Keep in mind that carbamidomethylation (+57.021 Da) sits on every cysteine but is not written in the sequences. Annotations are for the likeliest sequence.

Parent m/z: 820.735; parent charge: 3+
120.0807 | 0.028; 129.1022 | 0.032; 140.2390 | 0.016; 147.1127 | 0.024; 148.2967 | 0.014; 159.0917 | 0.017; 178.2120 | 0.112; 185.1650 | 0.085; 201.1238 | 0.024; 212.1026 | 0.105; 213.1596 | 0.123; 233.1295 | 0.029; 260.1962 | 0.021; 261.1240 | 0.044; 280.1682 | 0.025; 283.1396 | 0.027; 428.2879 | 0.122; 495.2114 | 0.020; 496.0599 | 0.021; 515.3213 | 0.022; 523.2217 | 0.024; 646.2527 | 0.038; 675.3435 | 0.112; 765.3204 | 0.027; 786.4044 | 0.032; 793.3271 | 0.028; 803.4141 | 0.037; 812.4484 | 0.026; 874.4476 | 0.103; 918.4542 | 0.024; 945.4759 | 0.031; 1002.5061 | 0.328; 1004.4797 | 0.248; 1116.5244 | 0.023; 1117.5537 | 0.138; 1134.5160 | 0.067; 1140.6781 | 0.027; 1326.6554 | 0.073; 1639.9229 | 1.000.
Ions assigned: 147.1127 y1 +K; 428.2879 y4 +PLA; 515.3213 y5 +S; 675.3435 y6 +C; 803.4141 y7 +Q; 874.4476 y8 +A; 945.4759 y9 +A; 1002.5061 y10 +G; 213.1596 b2 +VL; 1134.5160 b10; 129.1022 y1-H2O; 201.1238 y2-NH3; 1116.5244 b10-H2O; 185.1650 a2; 283.1396 int PGQ; 646.2527 int PGQTM(ox)D; 120.0807 immonium F
Top candidate: VLEPGQTM(ox)DFPNIGAAQCSPLAK (good, 90%)
Formula: C106H170N28O35S2
Theoretical neutral mass: 2459.1825 Da
Intensity explained: 37%
Cleavages seen: 10 of 22
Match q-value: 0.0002
From protein: NFU1 iron-sulfur cluster scaffold homolog, mitochondrial (LOC113491763, A0A7E5V8Y0)
Residues: 79-101
Neutral mass: 2459.183 Da

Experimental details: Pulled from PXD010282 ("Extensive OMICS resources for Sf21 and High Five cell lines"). The study's record names Spodoptera frugiperda and Trichoplusia ni. Recorded for this sample: strain: High Five; material: cells; extract: tryptic peptides, high pH reversed-phase prefractionated; method: MaxQuant Andromeda peak list, HCD FTMS. Proteins were cut into peptides with trypsin. Multiply charged fragments may be listed at their singly charged m/z, since the data were charge-deconvoluted.